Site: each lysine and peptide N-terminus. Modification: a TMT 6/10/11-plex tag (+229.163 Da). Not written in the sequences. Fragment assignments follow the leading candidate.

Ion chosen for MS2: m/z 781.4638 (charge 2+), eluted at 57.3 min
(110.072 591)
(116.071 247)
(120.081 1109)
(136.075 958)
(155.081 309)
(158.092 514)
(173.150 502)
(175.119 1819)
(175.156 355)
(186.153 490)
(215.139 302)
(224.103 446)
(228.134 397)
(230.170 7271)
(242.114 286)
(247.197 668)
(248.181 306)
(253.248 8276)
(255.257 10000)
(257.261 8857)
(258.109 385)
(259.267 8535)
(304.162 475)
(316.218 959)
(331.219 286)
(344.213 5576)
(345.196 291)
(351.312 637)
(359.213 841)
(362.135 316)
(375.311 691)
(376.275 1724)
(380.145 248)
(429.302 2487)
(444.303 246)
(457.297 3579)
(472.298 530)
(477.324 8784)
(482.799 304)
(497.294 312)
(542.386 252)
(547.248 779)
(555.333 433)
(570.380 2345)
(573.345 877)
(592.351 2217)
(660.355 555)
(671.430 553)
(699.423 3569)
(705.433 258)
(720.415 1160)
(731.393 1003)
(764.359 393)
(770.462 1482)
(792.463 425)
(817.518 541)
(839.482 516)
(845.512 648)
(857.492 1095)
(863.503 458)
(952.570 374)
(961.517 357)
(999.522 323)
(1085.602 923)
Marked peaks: 376.275 [y1], 477.324 [y2], 592.351 [y3], 705.433 [y4], 792.463 [y5], 863.503 [y6], 344.213 [b1], 457.297 [b2], 570.380 [b3], 699.423 [b4], 770.462 [b5], 857.492 [b6], 1085.602 [b8], 839.482 [b6-18], 952.570 [b7-18], 316.218 [a1], 429.302 [a2], 542.386 [a3], 671.430 [a4], 230.170 [intact tag]
Best candidate: NILEASLN(+0.98)TK [99%]
Modifications: deamidation on N8
Chemical formula: C63[13C]8H122N14[15N]2O22
Theoretical neutral mass: 1560.9129 Da
Matched intensity: 44%
Cleavages seen: 9 of 9
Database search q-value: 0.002
Observed mass: 1560.913 Da
Residues whose order the peaks leave open: none

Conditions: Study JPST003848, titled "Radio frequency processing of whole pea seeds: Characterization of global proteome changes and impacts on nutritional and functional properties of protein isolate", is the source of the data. The sample material stems from Lathyrus oleraceus subsp. oleraceus. Recorded for this sample: material: seed protein isolate. Proteolysis: trypsin. Source instrument: Q Exactive.